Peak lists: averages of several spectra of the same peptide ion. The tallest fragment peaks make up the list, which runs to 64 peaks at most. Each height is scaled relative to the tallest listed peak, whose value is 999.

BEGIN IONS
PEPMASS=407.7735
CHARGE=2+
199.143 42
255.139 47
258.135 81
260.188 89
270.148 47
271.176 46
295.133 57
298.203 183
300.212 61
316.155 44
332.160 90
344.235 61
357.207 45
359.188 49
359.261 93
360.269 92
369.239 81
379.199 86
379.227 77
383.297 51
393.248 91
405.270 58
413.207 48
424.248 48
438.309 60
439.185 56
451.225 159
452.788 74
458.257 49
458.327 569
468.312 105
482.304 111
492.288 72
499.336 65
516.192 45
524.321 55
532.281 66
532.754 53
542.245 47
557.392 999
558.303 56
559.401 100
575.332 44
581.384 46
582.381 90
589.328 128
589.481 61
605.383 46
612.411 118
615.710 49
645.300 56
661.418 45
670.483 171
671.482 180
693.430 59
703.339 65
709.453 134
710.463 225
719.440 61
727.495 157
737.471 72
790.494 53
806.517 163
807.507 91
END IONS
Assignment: SGIVVVLK [very strong, 99%]
Monoisotopic mass: 813.5324 Da; Cleavages seen: 6 of 7; From protein: Glucose-1-phosphate adenylyltransferase large subunit 2, chloroplastic/amyloplastic (AGP2, P55234); Position in protein: 504-511; Organism: Zea mays
Fragment ions:
* 258.135 = b3
* 260.188 = y2
* 298.203 = internal-VVV
* 357.207 = b4
* 359.261 = y3
* 369.239 = internal-GIVV
* 458.327 = y4
* 557.392 = y5
* 670.483 = y6
* 710.463 = y7-NH3
* 727.495 = y7

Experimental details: Taxon: Zea mays. MS/MS fragmentation: CID.